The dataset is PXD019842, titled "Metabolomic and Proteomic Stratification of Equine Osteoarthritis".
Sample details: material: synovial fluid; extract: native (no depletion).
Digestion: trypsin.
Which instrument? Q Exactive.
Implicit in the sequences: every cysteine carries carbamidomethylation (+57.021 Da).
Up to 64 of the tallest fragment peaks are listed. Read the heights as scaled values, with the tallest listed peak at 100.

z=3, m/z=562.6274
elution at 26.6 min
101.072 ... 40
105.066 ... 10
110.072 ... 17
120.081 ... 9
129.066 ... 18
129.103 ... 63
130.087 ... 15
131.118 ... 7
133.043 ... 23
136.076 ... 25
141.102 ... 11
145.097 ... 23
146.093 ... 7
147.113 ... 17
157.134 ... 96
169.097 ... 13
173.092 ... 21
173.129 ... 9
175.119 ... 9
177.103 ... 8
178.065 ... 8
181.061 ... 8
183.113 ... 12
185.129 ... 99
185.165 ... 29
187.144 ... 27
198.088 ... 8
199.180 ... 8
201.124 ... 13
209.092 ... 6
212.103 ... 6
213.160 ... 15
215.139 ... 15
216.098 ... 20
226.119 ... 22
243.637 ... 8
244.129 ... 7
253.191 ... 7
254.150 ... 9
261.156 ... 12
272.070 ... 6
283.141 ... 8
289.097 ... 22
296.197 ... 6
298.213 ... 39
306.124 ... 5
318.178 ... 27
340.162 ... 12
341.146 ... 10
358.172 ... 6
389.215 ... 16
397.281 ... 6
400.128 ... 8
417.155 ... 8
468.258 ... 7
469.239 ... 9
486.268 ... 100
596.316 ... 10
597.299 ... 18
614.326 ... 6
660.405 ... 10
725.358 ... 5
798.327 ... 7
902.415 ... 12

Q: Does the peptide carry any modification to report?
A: No reportable modification.

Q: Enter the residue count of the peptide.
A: 16 residues.

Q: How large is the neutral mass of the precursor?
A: 1684.860 Da, the result of (m/z minus 1.00728) times 3.

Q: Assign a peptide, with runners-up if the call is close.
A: ALLVTASQCQQPAGNK
Estimated probability: 0.99

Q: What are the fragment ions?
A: 147.113 -> y1; 261.156 -> y2; 318.178 -> y3; 389.215 -> y4; 486.268 -> y5; 243.637 -> y5++; 614.326 -> y6; 902.415 -> y8; 185.129 -> b2; 298.213 -> b3; 397.281 -> b4; 129.103 -> y1-H2O; 130.087 -> y1-NH3; 244.129 -> y2-NH3; 469.239 -> y5-NH3; 597.299 -> y6-NH3; 725.358 -> y7-NH3; 157.134 -> a2; 129.066 -> int AG; 141.102 -> int PA-CO; 145.097 -> int TA-CO; 169.097 -> int PA; 173.092 -> int TA; 173.129 -> int VT-CO; 183.113 -> int VT-H2O; 185.165 -> int LV-CO; 198.088 -> int SQ-H2O; 201.124 -> int VT; 213.160 -> int LV; 216.098 -> int SQ; 226.119 -> int QP; 289.097 -> int QC; 340.162 -> int PAGN; 417.155 -> int QCQ; 101.072 -> Q immonium; 133.043 -> C(cam) immonium